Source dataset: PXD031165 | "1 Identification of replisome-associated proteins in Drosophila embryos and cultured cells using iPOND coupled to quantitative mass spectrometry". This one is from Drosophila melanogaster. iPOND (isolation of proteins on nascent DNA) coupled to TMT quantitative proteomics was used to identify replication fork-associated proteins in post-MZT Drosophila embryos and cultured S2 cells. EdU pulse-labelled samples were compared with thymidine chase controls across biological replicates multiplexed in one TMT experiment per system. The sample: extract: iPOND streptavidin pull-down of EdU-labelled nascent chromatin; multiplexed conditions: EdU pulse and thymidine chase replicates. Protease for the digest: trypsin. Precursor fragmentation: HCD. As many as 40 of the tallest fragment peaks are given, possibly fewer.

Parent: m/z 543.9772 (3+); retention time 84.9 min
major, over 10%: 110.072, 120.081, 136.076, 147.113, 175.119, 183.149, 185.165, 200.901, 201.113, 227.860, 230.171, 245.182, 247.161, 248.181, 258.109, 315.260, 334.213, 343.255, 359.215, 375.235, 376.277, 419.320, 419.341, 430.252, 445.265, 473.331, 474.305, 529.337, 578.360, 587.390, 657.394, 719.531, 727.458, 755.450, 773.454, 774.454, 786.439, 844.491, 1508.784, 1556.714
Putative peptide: [TMT6plex]-IWQEAGEIVLSR
Conf.: 99%
Mods: a TMT 6/10/11-plex tag on the N-terminus | Formula: C71[13C]4H121N18[15N]O21 | Matched intensity: 40% | Backbone bonds with an ion: 9 of 11 | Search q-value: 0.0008 | From protein: Chromosome transmission fidelity protein 18 homolog (cutlet, Q8IQ05) | Protein positions: 287-298 | Protein's organism: Drosophila melanogaster | Precursor neutral mass: 1628.910 Da
Fragment ions: y1 = 175.12 | cleaved tag = 230.17 | internal EAG = 258.11 | a1 = 315.26 | b1 = 343.26 | y3 = 375.24 | y4 = 474.31 | b2 = 529.34 | y5 = 587.39 | b3 = 657.39 | y7-H2O = 755.45 | y7 = 773.45 | b4 = 786.44 | y8 = 844.49